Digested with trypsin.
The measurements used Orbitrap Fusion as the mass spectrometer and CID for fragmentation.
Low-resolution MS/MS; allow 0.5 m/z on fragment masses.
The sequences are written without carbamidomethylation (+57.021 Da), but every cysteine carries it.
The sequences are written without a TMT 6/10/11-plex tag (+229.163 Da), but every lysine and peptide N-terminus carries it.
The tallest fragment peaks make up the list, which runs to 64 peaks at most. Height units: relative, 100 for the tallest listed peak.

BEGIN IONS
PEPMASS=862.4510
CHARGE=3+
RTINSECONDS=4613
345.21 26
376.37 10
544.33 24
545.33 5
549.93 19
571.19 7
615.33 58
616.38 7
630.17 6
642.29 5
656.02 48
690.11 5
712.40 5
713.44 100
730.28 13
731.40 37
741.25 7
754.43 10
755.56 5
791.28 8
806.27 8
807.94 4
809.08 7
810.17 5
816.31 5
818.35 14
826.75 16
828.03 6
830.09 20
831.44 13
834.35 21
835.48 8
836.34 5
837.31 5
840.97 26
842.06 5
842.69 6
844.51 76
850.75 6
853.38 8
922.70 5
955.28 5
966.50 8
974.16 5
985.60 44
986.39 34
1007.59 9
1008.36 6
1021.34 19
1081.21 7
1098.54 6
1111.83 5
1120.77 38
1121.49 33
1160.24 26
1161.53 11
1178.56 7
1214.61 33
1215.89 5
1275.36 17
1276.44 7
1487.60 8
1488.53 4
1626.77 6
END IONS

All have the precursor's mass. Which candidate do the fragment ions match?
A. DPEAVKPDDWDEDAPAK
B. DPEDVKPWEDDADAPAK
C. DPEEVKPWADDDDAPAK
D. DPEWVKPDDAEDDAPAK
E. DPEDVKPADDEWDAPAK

A = DPEAVKPDDWDEDAPAK. How many b and y ions match? 22 for A, 13 for B, 11 for C, 16 for D and 15 for E.

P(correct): 99%
What each peak is:
y1 +K	376.37
y3 +PA	544.33
y4 +A	615.33
y5 +D	730.28
y9	1275.36
y11 +PD	1487.60
y16++	1120.77
b1 +D	345.21
b3 +PE	571.19
b4 +A	642.29
b5 +V	741.25
b6 +K	1098.54
b6++	549.93
b8++ +PD	656.02
b9++ +D	713.44
b10++ +W	806.27
b13++ +DED	985.60
b14++ +A	1021.34
y5-H2O	712.40
b7-NH3	1178.56
y3 M+1	545.33
y4 M+1	616.38
y9 M+1	1276.44
y11 M+1	1488.53